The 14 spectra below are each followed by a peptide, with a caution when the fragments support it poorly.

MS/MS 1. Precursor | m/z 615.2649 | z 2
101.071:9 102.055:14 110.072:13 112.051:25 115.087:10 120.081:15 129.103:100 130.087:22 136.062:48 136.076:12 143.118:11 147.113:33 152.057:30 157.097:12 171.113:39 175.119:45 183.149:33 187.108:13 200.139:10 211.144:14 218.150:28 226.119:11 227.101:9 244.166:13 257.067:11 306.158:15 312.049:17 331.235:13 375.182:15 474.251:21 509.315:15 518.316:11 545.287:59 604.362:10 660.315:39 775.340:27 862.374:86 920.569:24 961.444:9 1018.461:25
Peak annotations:
ion	m/z
y1	175.119
y2	306.158
b2	171.113
y3-H3PO4	375.182
y4-H3PO4	474.251
y5-H3PO4	545.287
y6-H3PO4	660.315
y7-H3PO4	775.340
y8-H3PO4	862.374
y9-H3PO4	961.444
y10-H3PO4	1018.461
a2	143.118
internal-GV-CO	129.103
internal-GV	157.097
internal-VS	187.108
Sequence: LGVSDDAVS(+79.97)MR - 0.99
Protein match: Uncharacterized protein (NCU06926, Q7S3C7); Taxon: Neurospora crassa

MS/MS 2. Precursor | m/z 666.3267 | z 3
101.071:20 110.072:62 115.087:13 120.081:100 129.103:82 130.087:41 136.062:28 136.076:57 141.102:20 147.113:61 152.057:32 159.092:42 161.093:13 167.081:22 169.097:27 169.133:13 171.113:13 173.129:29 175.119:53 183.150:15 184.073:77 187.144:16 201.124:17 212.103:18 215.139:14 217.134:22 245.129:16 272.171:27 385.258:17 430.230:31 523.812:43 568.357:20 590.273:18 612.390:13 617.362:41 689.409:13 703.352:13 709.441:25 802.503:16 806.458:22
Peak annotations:
ion	m/z
y1	175.119
y2	272.171
y3	385.258
y5	612.390
y6	709.441
b5	590.273
b6	703.352
a2	201.124
imm. H	110.072
imm. Y	136.076
Sequence: LDHSHIYAS(+79.97)PSPNILPR - 0.55; alternatively LDHSHIYASPS(+79.97)PNILPR - 0.30; alternatively LDHSHIY(+79.97)ASPSPNILPR - 0.05
Same sequence; the site is what is uncertain.
Protein match: Uncharacterized protein (NCU04824, Q7S6L1); Taxon: Neurospora crassa

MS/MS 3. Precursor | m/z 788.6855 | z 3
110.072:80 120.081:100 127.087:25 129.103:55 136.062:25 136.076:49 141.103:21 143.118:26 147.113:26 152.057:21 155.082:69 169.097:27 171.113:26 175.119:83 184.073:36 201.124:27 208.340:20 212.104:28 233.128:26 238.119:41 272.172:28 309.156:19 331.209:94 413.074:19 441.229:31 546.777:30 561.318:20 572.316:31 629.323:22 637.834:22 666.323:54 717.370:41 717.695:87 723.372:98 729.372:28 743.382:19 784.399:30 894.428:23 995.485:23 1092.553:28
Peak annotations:
ion	m/z
y1	175.119
y3	331.209
y6	666.323
y8	894.428
y12-H2O++	637.834
imm. Y	136.076
Sequence: QRGT(+79.97)REPS(+79.97)LGLDLDYGDGVR - 0.60

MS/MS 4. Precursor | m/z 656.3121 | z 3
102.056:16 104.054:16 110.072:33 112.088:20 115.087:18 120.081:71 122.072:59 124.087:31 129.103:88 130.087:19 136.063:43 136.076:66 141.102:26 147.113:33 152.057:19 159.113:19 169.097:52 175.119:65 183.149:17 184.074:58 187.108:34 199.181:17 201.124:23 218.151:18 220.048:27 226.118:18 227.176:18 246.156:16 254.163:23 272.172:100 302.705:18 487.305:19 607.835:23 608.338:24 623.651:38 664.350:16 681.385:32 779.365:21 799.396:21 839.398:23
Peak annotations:
ion	m/z
y1	175.119
y2	272.172
y6	779.365
b9	839.398
y2-H2O	254.163
y6-H3PO4	681.385
b16-H3PO4++	799.396
precursor-H3PO4+++	623.651
internal-PGA	226.118
imm. R-NH3	112.088
imm. Y	136.076
Sequence: GRTPPGASDSYVPSRS(+79.97)PR - 0.55

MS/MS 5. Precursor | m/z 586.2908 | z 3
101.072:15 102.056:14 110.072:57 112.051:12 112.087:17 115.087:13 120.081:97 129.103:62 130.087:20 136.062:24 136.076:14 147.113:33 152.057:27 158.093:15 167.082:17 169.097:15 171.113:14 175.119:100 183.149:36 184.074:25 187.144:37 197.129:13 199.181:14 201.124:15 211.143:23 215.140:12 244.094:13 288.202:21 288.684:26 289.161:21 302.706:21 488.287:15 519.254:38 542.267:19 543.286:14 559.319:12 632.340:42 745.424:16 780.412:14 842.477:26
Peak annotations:
ion	m/z
y1	175.119
y2	289.161
y4	519.254
y5	632.340
y6	745.424
y7	842.477
y1-NH3	158.093
y14-H3PO4++	780.412
b2-H3PO4	169.097
imm. E	102.056
imm. R-NH3	112.087
imm. F	120.081
Sequence: VS(+79.97)SLETFAPLLTENR - 0.50; alternatively VSSLET(+79.97)FAPLLTENR - 0.30; alternatively VSS(+79.97)LETFAPLLTENR - 0.20
Same sequence; the site is what is uncertain.
Protein match: MFS transporter Fmp42 (NCU10987, A7UW65); Taxon: Neurospora crassa

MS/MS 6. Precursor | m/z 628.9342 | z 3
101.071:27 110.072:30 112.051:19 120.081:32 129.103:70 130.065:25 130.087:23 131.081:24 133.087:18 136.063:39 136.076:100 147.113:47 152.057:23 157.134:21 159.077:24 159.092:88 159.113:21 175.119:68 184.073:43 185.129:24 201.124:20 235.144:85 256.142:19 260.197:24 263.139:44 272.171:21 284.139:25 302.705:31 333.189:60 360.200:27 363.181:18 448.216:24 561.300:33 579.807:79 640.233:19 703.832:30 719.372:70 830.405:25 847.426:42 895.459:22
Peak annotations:
ion	m/z
y1	175.119
y3	333.189
y4	448.216
y5	561.300
y7	719.372
y8	847.426
b2	159.077
y8-NH3	830.405
a2	131.081
imm. Q	101.071
imm. W	159.092
Sequence: SASNS(+79.97)NNPWQSALDSAR - 0.45; alternatively SAS(+79.97)NSNNPWQSALDSAR - 0.40
Same sequence; the site is what is uncertain.
Protein match: Acetylserotonin methytransferase-like protein (NCU03132, Q7SDV8); Taxon: Neurospora crassa

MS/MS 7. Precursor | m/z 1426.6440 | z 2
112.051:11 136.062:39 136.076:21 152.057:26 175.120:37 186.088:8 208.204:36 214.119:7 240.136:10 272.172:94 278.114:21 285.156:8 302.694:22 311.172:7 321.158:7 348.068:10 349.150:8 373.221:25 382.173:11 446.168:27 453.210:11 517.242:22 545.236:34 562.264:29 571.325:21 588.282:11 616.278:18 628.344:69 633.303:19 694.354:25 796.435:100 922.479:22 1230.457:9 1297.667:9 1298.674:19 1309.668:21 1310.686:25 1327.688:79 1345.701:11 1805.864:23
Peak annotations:
ion	m/z
y1	175.120
y3	373.221
y5	571.325
y6	628.344
y8	796.435
b3	186.088
b4	349.150
b6	562.264
b7	633.303
y10-H3PO4	922.479
b5-NH3	446.168
b6-NH3	545.236
b7-NH3	616.278
a4	321.158
internal-NV	214.119
internal-YN	278.114
internal-NVA	285.156
imm. Y	136.076
Sequence: GGAYNVATTNPAQASSDNLGS(+79.97)PAGPTPTR - 0.90
Protein match: Transcription factor RfeG (NCU01938, V5IRE0); Taxon: Neurospora crassa

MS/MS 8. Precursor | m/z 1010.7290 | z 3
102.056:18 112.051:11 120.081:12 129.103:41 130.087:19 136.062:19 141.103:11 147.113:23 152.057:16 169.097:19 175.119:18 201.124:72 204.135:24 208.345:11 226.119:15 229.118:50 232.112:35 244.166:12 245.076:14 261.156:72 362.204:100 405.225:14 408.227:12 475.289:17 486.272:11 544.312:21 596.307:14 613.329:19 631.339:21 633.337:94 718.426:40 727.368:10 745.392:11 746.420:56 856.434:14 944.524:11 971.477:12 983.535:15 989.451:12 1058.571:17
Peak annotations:
ion	m/z
y1	147.113
y2	204.135
y3	261.156
y4	362.204
y5	475.289
b2	229.118
b5	633.337
b6	746.420
b8	944.524
b9	1058.571
y1-H2O	129.103
y1-NH3	130.087
y6-H3PO4	544.312
y7-H3PO4	631.339
y8-H3PO4	745.392
y10-H3PO4	989.451
a2	201.124
a6	718.426
internal-ED	245.076
internal-TFR	405.225
imm. E	102.056
imm. F	120.081
Sequence: VETFRIPTNEDS(+79.97)DDDEDENSS(+79.97)ITGGK - 0.80; alternatively VETFRIPTNEDS(+79.97)DDDEDENS(+79.97)SITGGK - 0.20
Same sequence; the site is what is uncertain.
Protein match: WD repeat-containing protein jip5 (jip5, Q7S4F7); Taxon: Neurospora crassa

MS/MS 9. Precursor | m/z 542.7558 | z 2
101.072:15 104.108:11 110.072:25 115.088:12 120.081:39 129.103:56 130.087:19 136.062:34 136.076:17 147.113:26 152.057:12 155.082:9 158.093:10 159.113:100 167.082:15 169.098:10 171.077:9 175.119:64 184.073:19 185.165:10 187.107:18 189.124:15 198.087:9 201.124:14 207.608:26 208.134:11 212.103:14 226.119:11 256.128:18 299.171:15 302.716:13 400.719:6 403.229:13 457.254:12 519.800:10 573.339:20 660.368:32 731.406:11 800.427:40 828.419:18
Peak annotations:
ion	m/z
y1	175.119
y3	403.229
y5	573.339
y6	660.368
y7	731.406
b2	187.107
y1-NH3	158.093
y8-H3PO4	800.427
y8-H3PO4++	400.719
b2-H2O	169.098
b3-H3PO4	256.128
a2	159.113
Sequence: SVS(+79.97)ASGLIDR - 0.99
Protein match: Hypercellular protein HypA (NCU06715, Q1K6X6); Taxon: Neurospora crassa

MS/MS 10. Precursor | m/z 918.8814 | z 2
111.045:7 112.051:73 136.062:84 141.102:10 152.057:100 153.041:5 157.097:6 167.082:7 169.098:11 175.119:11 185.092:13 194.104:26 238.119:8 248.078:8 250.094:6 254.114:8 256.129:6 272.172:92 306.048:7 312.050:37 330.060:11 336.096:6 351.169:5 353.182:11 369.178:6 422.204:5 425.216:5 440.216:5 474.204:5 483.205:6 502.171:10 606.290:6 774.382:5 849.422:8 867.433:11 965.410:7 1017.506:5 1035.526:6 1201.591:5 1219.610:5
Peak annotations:
ion	m/z
y1	175.119
y2	272.172
y9	965.410
y9++	483.205
b2	169.098
b3	256.129
b4	353.182
y9-H3PO4	867.433
y9-H2O++	474.204
y11-H3PO4	1035.526
y13-H3PO4	1219.610
b3-H2O	238.119
b5-H3PO4	422.204
b5-H2O	502.171
b7-H3PO4	606.290
b9-H3PO4	774.382
a2	141.102
Sequence: APSPS(+79.97)PSPAPPSGSST(+79.97)PR - 0.45; alternatively APS(+79.97)PSPSPAPPSGSST(+79.97)PR - 0.15; alternatively APSPS(+79.97)PSPAPPSGS(+79.97)STPR - 0.05; alternatively APSPS(+79.97)PSPAPPSGSS(+79.97)TPR - 0.05
Same sequence; the site is what is uncertain.

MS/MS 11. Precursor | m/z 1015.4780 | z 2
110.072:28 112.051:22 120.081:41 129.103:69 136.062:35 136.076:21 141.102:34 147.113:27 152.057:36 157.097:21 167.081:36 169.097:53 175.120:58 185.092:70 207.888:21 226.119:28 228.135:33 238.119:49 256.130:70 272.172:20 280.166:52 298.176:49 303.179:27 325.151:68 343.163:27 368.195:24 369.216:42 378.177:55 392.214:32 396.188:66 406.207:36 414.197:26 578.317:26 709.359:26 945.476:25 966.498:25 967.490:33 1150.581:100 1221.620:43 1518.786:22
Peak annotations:
ion	m/z
y1	147.113
y4	392.214
y6	578.317
y7	709.359
y10	966.498
y12	1150.581
y13	1221.620
y16	1518.786
y1-H2O	129.103
b3-H3PO4	256.130
b4-H3PO4	343.163
b5-H3PO4	414.197
internal-PSI-H2O	280.166
internal-PSI	298.176
internal-APSI	369.216
Sequence: S(+79.97)SVSAPSIAPSASVMSVASSK - 0.75; alternatively SS(+79.97)VSAPSIAPSASVMSVASSK - 0.20
Same sequence; the site is what is uncertain.
Protein match: Transport protein USO1 (NCU03578, Q1K4S8); Taxon: Neurospora crassa

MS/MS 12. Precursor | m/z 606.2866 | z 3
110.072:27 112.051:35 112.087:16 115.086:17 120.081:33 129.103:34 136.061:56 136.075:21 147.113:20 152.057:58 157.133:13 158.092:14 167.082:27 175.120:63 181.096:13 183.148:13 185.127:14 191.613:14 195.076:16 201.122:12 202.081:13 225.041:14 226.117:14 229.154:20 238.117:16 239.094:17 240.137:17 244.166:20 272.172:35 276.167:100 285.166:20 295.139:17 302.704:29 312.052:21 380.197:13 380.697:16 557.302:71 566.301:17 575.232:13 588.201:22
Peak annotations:
ion	m/z
y1	175.120
y2	272.172
b2	285.166
b3++	191.613
b4++	240.137
y1-NH3	158.092
y5-H2O	575.232
y6-H3PO4	566.301
imm. R-NH3	112.087
Sequence: RQPPPLS(+79.97)LSPAGPS(+79.97)PR - 0.40; alternatively RQPPPLSLS(+79.97)PAGPS(+79.97)PR - 0.35; alternatively RQPPPLS(+79.97)LS(+79.97)PAGPSPR - 0.10
Same sequence; the site is what is uncertain.
Protein match: Tetratricopeptide repeat protein 15 (NCU04498, V5IP18); Taxon: Neurospora crassa

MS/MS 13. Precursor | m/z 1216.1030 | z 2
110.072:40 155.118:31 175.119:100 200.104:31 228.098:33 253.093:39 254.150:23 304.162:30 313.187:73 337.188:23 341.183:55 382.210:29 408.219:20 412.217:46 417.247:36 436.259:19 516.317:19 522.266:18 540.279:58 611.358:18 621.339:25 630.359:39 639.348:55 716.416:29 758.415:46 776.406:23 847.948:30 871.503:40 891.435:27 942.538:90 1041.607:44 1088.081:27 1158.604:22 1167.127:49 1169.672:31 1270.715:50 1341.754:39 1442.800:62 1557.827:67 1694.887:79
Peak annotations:
ion	m/z
y1	175.119
y2	304.162
y3	417.247
y4	516.317
y5	630.359
y6	758.415
y7	871.503
y8	942.538
y9	1041.607
y10	1169.672
y11	1270.715
y12	1341.754
y13	1442.800
y14	1557.827
y15	1694.887
y15++	847.948
y20-H3PO4++	1088.081
b3-H3PO4	228.098
b4-H3PO4	341.183
b5-H3PO4	412.217
b6-H3PO4	540.279
b7-H3PO4	639.348
b8-H3PO4	776.406
b9-H3PO4	891.435
precursor-H3PO4++	1167.127
internal-AQ	200.104
internal-HD	253.093
internal-IAQ	313.187
imm. H	110.072
Sequence: SAS(+79.97)IAQVHDTATQVALQNVIER - 0.98
Protein match: 26S proteasome regulatory subunit RPN2 (rpn-2, Q7S0G3); Taxon: Neurospora crassa

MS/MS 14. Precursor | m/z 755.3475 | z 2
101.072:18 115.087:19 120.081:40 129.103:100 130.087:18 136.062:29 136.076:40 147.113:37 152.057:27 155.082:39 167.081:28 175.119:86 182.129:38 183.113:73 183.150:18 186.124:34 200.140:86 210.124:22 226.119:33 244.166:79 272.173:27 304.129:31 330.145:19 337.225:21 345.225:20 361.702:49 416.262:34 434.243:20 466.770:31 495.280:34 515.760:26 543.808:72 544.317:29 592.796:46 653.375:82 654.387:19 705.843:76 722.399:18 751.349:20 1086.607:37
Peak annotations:
ion	m/z
y1	175.119
y3	345.225
y4	416.262
y7	751.349
y7-H3PO4	653.375
y10-H3PO4++	515.760
y12-H3PO4++	592.796
b2-H2O	210.124
a1	101.072
a2	200.140
Sequence: QVPGPLS(+79.97)PGT(+79.97)AGLR - 0.90
Protein match: Uncharacterized protein (NCU04732, Q7S6H3); Taxon: Neurospora crassa

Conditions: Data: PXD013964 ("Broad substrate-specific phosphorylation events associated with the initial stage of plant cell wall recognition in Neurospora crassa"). The analysed material came from Neurospora crassa. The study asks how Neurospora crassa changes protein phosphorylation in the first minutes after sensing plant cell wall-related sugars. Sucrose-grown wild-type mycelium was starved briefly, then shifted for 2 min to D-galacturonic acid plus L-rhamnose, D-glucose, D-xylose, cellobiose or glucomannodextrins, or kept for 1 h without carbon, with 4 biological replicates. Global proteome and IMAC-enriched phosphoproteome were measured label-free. The proteins were cleaved with trypsin. Analysis was carried out on Q Exactive.